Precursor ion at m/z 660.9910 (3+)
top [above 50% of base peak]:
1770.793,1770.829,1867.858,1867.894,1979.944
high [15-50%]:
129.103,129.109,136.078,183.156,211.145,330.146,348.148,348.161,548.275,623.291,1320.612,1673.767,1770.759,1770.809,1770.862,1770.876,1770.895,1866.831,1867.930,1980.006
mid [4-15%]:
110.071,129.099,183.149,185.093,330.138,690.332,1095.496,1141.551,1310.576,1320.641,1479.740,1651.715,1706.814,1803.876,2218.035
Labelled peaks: [(1867.858, "y17"), (1770.829, "y16"), (211.145, "b2"), (136.078, "immonium Y"), (1673.767, "y15"), (548.275, "y5"), (623.291, "y17^3"), (1706.814, "y16-CH4SO"), (1803.876, "y17-CH4SO"), (1310.576, "y12"), (183.149, "a2"), (690.332, "y7")]
Plausible peptides:
* IPPSYISEM[Oxidation]EKAAKQGDT | 90%
Mods: oxidation on M9; Explained intensity: 31%; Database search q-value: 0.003; From protein: Nuclear pore membrane glycoprotein 210 (NUP210, Q8TEM1); Species: Homo sapiens; Observed mass: 1979.951 Da

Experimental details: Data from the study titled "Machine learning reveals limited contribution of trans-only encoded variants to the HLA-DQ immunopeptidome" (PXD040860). The sample is from Homo sapiens. The sample: run type: fraction series; strain: IHW09072; material: HLA-homozygous B lymphoblastoid cells; medium: RPMI with 15% fetal bovine serum and sodium pyruvate; extract: HLA-DQ-bound peptides (SPVL3 antibody affinity eluate); fraction: RP-HPLC fraction 22. Data were acquired on peptides that had not been treated with a protease. For these measurements the instrument was TripleTOF 5600.